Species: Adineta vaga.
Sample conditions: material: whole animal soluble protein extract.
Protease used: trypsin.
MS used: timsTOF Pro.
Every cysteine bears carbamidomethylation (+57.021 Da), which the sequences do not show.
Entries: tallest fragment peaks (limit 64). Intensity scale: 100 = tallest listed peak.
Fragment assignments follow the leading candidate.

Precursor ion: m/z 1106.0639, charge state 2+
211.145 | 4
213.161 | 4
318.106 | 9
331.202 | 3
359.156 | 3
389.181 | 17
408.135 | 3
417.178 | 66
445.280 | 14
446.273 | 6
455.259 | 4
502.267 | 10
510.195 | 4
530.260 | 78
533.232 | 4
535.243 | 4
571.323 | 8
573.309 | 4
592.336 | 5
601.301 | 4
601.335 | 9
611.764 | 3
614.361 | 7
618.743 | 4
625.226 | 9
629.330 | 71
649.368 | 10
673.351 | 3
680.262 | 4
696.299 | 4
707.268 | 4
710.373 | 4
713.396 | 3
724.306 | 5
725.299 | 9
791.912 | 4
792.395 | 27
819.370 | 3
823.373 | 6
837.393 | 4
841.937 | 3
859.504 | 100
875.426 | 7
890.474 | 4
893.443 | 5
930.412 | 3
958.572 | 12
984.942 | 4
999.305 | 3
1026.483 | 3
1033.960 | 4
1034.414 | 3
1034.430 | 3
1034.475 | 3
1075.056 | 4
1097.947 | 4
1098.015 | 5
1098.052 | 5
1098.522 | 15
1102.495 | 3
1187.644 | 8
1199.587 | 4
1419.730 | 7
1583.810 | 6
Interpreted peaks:
| m/z | ion |
|---|---|
| 445.280 | y5 |
| 649.368 | y7 +GF |
| 859.504 | y9 +PL |
| 958.572 | y10 +V |
| 1187.644 | y12 +ND |
| 1419.730 | y14 +TM |
| 710.373 | y14²⁺ |
| 318.106 | b3 +YN(-17.03)G |
| 417.178 | b4 +V |
| 530.260 | b5 +I |
| 629.330 | b6 +V |
| 792.395 | b7 +Y |
| 893.443 | b8 +T |
| 875.426 | b8-H2O |
| 389.181 | a4 |
| 502.267 | a5 |
| 601.335 | a6 |
| 211.145 | int(PL) |
| 213.161 | int(VI) |
| 571.323 | int(PLGFGV) |
Top candidate: YN(-17.03)GVIVYTMNDVPLGFGVAAK
Confidence: medium
Observed mass: 2210.113 Da